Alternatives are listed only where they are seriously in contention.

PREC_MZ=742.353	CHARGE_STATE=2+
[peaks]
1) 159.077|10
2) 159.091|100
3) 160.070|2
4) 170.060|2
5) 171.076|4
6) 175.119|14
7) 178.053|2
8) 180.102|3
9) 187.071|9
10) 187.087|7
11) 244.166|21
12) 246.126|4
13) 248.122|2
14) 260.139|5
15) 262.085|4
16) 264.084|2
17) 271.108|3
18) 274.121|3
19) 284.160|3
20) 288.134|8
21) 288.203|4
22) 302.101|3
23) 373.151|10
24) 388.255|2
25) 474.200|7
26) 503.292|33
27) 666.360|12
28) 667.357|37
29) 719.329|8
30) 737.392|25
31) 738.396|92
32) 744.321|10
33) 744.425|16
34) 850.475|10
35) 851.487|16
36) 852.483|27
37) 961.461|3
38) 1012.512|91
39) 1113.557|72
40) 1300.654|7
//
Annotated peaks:
y1	175.119
y2	288.203
y4	503.292
y5	666.360
y6	737.392
y7	850.475
b2	187.071
b3	373.151
b4	474.200
a2	159.077
Imm-W	159.091
Peptide call: GEWTC[Carbamidomethyl]IAYSQLR, 0.99
Share of listed intensity explained: 34%; Cleavages seen: 9 of 11; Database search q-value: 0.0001; Source protein: Fibronectin (FN1, P02751); Taxon: Homo sapiens

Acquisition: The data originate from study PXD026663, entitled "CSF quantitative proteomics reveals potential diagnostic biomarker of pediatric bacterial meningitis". The sample was sourced from Homo sapiens. Sample details: material: cerebrospinal fluid. Enzyme used for proteolysis: trypsin. Data were collected on Q Exactive. The software merged each recognised isotope cluster into one peak at charge 1.